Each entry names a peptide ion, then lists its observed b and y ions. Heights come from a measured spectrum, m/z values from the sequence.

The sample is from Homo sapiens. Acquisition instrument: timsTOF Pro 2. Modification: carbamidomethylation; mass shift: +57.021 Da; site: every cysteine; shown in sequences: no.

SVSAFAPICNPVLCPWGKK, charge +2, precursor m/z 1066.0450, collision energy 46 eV
> 332.229(46) "y3"
> 345.177(97) "b4"
> 492.245(49) "b5"
> 563.282(74) "b6"
> 615.361(100) "y5"
> 660.335(37) "b7"
> 775.392(87) "y6"
> 1047.493(94) "b10"
> 1084.597(68) "y9"
> 1198.640(49) "y10"
> 1356.698(28) "b13"
> 1358.671(34) "y11"
> 1568.808(7) "y13"
> 1639.845(29) "y14"

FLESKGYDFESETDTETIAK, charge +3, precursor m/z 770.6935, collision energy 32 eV
> 261.160(79) "b2"
> 390.202(47) "b3"
> 477.234(87) "b4"
> 544.258(7) "b9++"
> 547.764(83) "y10++"
> 605.329(48) "b5"
> 608.780(66) "b10++"
> 612.286(90) "y11++"
> 652.296(82) "b11++"
> 662.351(62) "b6"
> 662.372(50) "y6"
> 777.399(82) "y7"
> 825.414(22) "b7"
> 878.447(100) "y8"
> 940.441(77) "b8"
> 1007.489(76) "y9"
> 1025.460(50) "y18++"
> 1046.965(98) "b18++"
> 1087.510(44) "b9"
> 1094.521(57) "y10"
> 1216.552(40) "b10"
> 1223.564(46) "y11"
> 1303.584(40) "b11"

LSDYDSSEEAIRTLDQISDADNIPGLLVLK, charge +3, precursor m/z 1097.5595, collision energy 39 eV
> 359.265(37) "y3"
> 472.349(52) "y4"
> 479.214(38) "b4"
> 739.508(100) "y7"
> 848.389(56) "b15++"
> 912.418(42) "b16++"
> 966.635(5) "y9"
> 968.960(85) "b17++"
> 1012.476(62) "b18++"
> 1069.990(50) "b19++"
> 1081.662(39) "y10"
> 1097.427(23) "b10"
> 1097.626(86) "y20++"
> 1105.508(64) "b20++"
> 1163.022(56) "b21++"
> 1210.511(20) "b11"
> 1276.585(34) "b23++"
> 1572.783(34) "b29++"

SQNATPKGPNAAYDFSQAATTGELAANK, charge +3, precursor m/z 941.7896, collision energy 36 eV
> 261.156(73) "y2"
> 332.193(35) "y3"
> 401.178(60) "b4"
> 403.230(58) "y4"
> 502.226(51) "b5"
> 587.807(80) "y12++"
> 702.378(79) "y7"
> 708.331(35) "b14++"
> 727.373(79) "b7"
> 762.370(48) "y15++"
> 803.426(65) "y8"
> 843.902(46) "y16++"
> 889.411(41) "b17++"
> 904.473(44) "y9"
> 924.929(61) "b18++"
> 960.448(59) "b19++"
> 975.511(100) "y10"
> 995.490(30) "b10"
> 1010.972(27) "b20++"
> 1046.548(18) "y11"
> 1061.495(42) "b21++"
> 1161.572(92) "y23++"
> 1174.606(47) "y12"
> 1212.095(51) "y24++"
> 1246.588(50) "b25++"
> 1247.614(43) "y25++"
> 1261.638(7) "y13"
> 1282.107(54) "b26++"
> 1300.628(52) "b13"
> 1415.655(31) "b14"

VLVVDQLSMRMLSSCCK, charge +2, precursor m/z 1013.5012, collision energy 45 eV
> 526.324(77) "b5"
> 554.206(58) "y4"
> 641.238(100) "y5"
> 767.466(67) "b7"
> 1259.536(54) "y10"
> 1500.679(10) "y12"

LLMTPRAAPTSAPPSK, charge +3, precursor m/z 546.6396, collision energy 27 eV
> 392.714(10) "y8++"
> 428.250(47) "y4"
> 476.276(4) "b9++"
> 541.801(43) "y11++"
> 590.328(50) "y12++"
> 605.834(35) "b12++"
> 640.852(8) "y13++"
> 706.372(100) "y14++"
> 746.403(27) "b15++"
> 762.914(47) "y15++"
> 784.420(21) "y8"
> 854.492(28) "b8"
> 1052.592(9) "b10"
> 1179.648(39) "y12"

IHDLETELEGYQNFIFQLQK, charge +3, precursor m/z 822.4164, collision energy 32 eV
> 251.150(59) "b2"
> 275.171(53) "y2"
> 332.195(42) "y5++"
> 366.177(4) "b3"
> 388.255(46) "y3"
> 476.243(40) "b8++"
> 479.261(26) "b4"
> 516.314(48) "y4"
> 540.764(58) "b9++"
> 569.275(90) "b10++"
> 583.322(14) "y9++"
> 608.304(29) "b5"
> 650.806(40) "b11++"
> 663.382(84) "y5"
> 664.854(64) "y10++"
> 693.364(29) "y11++"
> 709.352(32) "b6"
> 714.836(87) "b12++"
> 757.886(47) "y12++"
> 771.857(56) "b13++"
> 776.466(100) "y6"
> 814.428(50) "y13++"
> 838.394(45) "b7"
> 845.391(50) "b14++"
> 901.933(48) "b15++"
> 923.535(34) "y7"
> 951.478(48) "b8"
> 975.468(27) "b16++"
> 1037.578(23) "y8"
> 1050.536(37) "y17++"
> 1080.521(19) "b9"
> 1137.542(22) "b10"
> 1160.068(40) "b19++"
> 1165.636(5) "y9"
> 1300.606(19) "b11"
> 1328.700(26) "y10"
> 1385.721(27) "y11"
> 1428.664(24) "b12"
> 1627.848(19) "y13"
> 1689.776(11) "b14"

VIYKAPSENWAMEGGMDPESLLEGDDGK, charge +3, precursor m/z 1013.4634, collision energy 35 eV
> 319.161(72) "y3"
> 376.223(80) "b3"
> 491.210(43) "y5"
> 575.355(76) "b5"
> 580.278(93) "y11++"
> 594.806(10) "b10++"
> 620.252(22) "y6"
> 630.325(95) "b11++"
> 637.791(100) "y12++"
> 672.408(60) "b6"
> 695.845(83) "b12++"
> 731.822(99) "y14++"
> 733.336(91) "y7"
> 760.333(87) "y15++"
> 760.366(64) "b13++"
> 788.877(57) "b14++"
> 817.388(67) "b15++"
> 846.420(60) "y8"
> 882.908(39) "b16++"
> 890.374(67) "y17++"
> 925.893(71) "y18++"
> 933.452(70) "y9"
> 940.421(63) "b17++"
> 988.948(77) "b18++"
> 1002.525(32) "b9"
> 1053.469(92) "b19++"
> 1075.954(69) "y20++"
> 1153.527(9) "b21++"
> 1159.548(50) "y11"
> 1188.605(55) "b10"
> 1210.069(49) "b22++"
> 1232.518(45) "y23++"
> 1259.642(30) "b11"
> 1274.575(87) "y12"
> 1274.590(97) "b23++"
> 1332.084(78) "y25++"
> 1405.615(41) "y13"
> 1413.615(46) "y26++"
> 1519.658(31) "y15"
> 1576.746(53) "b14"
> 1648.701(34) "y16"

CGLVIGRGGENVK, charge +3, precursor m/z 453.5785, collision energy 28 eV
> 218.059(40) "b2"
> 331.143(15) "b3"
> 378.713(21) "b7++"
> 408.720(55) "y8++"
> 465.262(100) "y9++"
> 489.267(39) "y4"
> 514.796(72) "y10++"
> 546.288(48) "y5"
> 557.277(60) "b11++"
> 571.338(26) "y11++"
> 599.849(39) "y12++"
> 603.310(43) "y6"
> 756.419(27) "b7"
> 759.411(32) "y7"
> 813.440(29) "b8"
> 816.432(40) "y8"
> 929.516(5) "y9"
> 999.504(44) "b10"
> 1028.585(11) "y10"
> 1113.547(44) "b11"

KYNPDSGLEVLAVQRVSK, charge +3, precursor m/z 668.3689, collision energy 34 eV
> 394.243(95) "y7++"
> 438.217(43) "b8++"
> 489.314(78) "y4"
> 500.319(80) "y9++"
> 552.272(57) "b10++"
> 608.814(71) "b11++"
> 617.373(21) "y5"
> 618.288(66) "b5"
> 716.441(100) "y6"
> 762.342(43) "b7"
> 787.478(74) "y7"
> 799.449(83) "y15++"
> 856.471(30) "y16++"
> 875.426(40) "b8"
> 900.562(42) "y8"
> 938.002(66) "y17++"
> 1004.468(79) "b9"
> 1103.537(67) "b10"
> 1128.674(45) "y10"

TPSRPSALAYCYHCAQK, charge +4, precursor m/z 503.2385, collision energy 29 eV
> 346.208(83) "y3"
> 442.241(99) "b4"
> 506.239(91) "y4"
> 600.750(96) "y9++"
> 626.326(33) "b6"
> 643.298(84) "y5"
> 697.363(51) "b7"
> 752.854(90) "b13++"
> 806.361(100) "y6"
> 881.484(77) "b9"
> 966.392(49) "y7"